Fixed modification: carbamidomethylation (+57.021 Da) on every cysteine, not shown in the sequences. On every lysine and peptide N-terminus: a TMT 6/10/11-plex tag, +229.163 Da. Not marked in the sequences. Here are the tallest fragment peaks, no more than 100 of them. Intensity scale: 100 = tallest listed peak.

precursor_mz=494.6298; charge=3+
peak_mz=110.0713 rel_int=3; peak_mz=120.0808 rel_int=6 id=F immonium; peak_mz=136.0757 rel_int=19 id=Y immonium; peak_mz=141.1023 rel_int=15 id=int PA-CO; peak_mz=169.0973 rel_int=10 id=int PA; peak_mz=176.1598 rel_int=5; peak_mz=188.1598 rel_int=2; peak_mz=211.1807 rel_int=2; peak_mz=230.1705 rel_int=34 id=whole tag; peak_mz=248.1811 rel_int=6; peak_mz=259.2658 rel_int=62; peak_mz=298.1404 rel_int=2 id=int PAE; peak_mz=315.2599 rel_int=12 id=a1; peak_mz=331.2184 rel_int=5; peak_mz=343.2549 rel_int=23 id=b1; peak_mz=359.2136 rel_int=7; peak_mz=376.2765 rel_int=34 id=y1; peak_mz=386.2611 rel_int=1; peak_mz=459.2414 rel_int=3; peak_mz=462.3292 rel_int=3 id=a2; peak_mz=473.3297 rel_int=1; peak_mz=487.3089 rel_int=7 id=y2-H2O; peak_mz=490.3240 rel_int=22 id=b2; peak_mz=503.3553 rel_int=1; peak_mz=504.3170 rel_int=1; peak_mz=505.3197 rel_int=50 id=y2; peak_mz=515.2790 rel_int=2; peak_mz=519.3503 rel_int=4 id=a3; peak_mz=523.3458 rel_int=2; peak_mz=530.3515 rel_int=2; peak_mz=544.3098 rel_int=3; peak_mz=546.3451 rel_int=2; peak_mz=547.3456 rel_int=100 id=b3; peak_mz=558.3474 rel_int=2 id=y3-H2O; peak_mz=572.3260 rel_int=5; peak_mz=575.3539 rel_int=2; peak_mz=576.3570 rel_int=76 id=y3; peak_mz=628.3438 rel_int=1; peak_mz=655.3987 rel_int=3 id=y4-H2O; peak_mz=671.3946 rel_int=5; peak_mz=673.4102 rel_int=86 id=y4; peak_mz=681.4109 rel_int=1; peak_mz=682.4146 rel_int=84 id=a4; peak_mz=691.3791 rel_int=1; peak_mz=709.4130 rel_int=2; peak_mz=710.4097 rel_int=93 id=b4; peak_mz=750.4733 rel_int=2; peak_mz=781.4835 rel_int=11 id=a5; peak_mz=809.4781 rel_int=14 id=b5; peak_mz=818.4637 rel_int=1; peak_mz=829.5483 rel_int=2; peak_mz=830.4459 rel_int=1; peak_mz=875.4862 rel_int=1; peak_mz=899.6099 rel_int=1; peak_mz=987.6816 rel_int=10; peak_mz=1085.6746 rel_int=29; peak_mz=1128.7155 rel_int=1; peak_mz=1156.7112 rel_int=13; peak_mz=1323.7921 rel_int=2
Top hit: LFGYVPAEK
Posterior probability: 99%
Mods: only the fixed ones; Chemical formula: C66[13C]8H114N12[15N]2O17; Mass error: -1.3 ppm; Cleavages seen: 8 of 8; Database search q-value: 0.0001; Source protein: Probable metallo-hydrolase YhfI (yhfI, O07607)

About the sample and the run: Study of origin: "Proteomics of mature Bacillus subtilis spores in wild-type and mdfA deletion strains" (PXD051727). The origin of the sample is Bacillus subtilis PY79. Experimental condition: strain: PY79; material: mature spores; extract: high pH reversed-phase peptide fraction; fraction: 6. The digesting enzyme was trypsin. Instrument = Orbitrap Fusion.